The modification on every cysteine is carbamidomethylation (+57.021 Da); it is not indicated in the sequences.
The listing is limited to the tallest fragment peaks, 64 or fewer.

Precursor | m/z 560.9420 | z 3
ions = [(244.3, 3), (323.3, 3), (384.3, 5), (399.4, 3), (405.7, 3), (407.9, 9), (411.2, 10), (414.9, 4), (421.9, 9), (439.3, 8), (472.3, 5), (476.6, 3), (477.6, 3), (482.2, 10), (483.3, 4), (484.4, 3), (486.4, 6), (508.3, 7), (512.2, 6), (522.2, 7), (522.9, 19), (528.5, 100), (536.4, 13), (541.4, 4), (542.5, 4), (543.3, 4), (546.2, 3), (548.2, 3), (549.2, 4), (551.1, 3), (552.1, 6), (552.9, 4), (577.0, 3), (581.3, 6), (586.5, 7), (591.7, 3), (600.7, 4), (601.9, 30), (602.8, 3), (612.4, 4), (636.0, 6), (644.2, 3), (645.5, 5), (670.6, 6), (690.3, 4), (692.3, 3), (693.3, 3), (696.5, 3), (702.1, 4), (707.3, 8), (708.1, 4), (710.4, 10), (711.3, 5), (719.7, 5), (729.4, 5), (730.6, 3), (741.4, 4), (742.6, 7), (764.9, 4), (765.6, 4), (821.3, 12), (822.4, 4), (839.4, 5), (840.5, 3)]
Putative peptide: DKKEEVIEEVAS[Phospho]PK
Reliability: almost certain
Mods: phosphorylation on S12; Molecular formula: C69H118N17O29P; Share of listed intensity explained: 45%; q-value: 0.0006; Neutral mass: 1679.804 Da; Residues the ladder does not order: K2-V6, S12-K14
Annotated peaks: 384.3 = y4-H3PO4 | 411.2 = y3 | 421.9 = b7^2 | 482.2 = y4 | 522.9 = y13^3 | 528.5 = precursor-H3PO4^3 | 581.3 = y5 | 710.4 = y6 | 711.3 = y6 13C | 729.4 = b6 | 741.4 = y7-H3PO4 | 821.3 = y7-H2O | 822.4 = y7-H2O 13C | 839.4 = y7 | 840.5 = y7 13C

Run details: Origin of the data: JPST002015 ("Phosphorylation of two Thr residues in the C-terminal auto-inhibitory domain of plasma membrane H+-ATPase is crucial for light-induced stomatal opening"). Sample source (organism): Arabidopsis thaliana. The sample: material: guard cell protoplasts; extract: phosphopeptides (HAMMOC enrichment). The protease here was trypsin. For these measurements the instrument was LTQ Orbitrap. The fragment scans are low resolution (about ±0.5 m/z).